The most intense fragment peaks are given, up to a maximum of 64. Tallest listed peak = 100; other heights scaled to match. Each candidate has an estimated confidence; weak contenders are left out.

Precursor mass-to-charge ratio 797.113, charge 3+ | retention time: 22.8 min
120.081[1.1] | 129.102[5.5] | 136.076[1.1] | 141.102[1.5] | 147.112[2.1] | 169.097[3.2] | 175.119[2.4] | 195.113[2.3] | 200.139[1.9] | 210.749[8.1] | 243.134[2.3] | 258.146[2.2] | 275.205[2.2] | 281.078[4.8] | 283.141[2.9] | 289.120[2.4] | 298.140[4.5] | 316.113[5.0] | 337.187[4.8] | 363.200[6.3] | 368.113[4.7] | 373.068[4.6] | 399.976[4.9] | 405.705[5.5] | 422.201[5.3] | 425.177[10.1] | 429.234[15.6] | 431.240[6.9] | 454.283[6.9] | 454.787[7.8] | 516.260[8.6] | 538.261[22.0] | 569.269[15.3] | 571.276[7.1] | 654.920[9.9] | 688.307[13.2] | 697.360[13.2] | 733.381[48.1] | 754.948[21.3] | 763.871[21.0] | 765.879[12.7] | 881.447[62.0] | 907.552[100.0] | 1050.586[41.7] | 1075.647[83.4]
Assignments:
* 147.112 = y1
* 275.205 = y2
* 907.552 = y8
* 454.283 = y8²⁺
* 1075.647 = y10
* 754.948 = y15²⁺
* 405.705 = b10²⁺
* 881.447 = b11
* 129.102 = y1-H2O
* 697.360 = b17-H2O²⁺
* 733.381 = b18-NH3²⁺
* 141.102 = int. AP-CO
* 169.097 = int. AP
* 195.113 = int. PP
* 200.139 = int. AK
* 243.134 = int. LE
* 258.146 = int. EK
* 337.187 = int. AAPP
* 363.200 = int. APPP
* 454.787 = y8²⁺ M+1
ID: (+42.01)-AAKPGSAGGAAPPPAAPAPPPVLEKK
Probability: 60%
Close rivals: something unlisted (40%)

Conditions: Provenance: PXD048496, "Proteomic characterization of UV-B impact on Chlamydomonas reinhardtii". The sample was prepared from Chlamydomonas reinhardtii. Cells disrupted with glass beads; membrane-enriched pellet solubilized in SDS/Laemmli, stacked in NuPAGE gel, in-gel trypsin digestion; nanoLC-MS/MS on a C18 column with 120-min gradient, Q Exactive HF, label-free. The sample: material: cells, membrane-enriched pellet; treatment: control (UV-B blocked); time: 16 h; medium: High Salt Medium. The sample was digested using trypsin. Acquisition was done on Q Exactive HF.